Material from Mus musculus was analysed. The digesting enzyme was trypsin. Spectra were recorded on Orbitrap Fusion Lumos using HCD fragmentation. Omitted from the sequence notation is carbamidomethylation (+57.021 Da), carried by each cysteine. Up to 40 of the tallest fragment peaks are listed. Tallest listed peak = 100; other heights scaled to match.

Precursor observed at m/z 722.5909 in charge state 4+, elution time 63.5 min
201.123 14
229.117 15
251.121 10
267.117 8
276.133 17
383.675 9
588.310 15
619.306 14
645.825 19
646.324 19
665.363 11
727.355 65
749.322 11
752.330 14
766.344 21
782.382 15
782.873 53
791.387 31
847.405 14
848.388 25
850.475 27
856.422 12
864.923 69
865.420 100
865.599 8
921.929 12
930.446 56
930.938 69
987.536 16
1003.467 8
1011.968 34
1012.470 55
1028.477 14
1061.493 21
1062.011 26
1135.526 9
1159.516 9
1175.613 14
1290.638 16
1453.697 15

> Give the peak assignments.
665.363 y6
850.475 y8
987.536 y9
1175.613 y11
588.310 y11++
1290.638 y12
645.825 y12++
1453.697 y13
727.355 y13++
791.387 y14++
864.923 y15++
930.446 y16++
1011.968 y17++
1061.493 y18++
229.117 b2
619.306 b5
766.344 b6
865.420 b7
1028.477 b8
1159.516 b9
782.382 y14-H2O++
782.873 y14-NH3++
921.929 y16-NH3++
1003.467 y17-NH3++
749.322 b6-NH3
847.405 b7-H2O
848.388 b7-NH3
201.123 a2
276.133 internal FQ
646.324 y12++ isotope
1012.470 y17++ isotope

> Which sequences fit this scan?
IDLNYM[+15.9949]VYMFQYDSTHGKFNGTVK
Conf.: 99%

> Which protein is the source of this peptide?
Glyceraldehyde-3-phosphate dehydrogenase (Gapdh, P16858), residues 36 to 59 (shared; other genes: 2).

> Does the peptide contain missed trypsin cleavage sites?
Number missed: 1, directly after K18.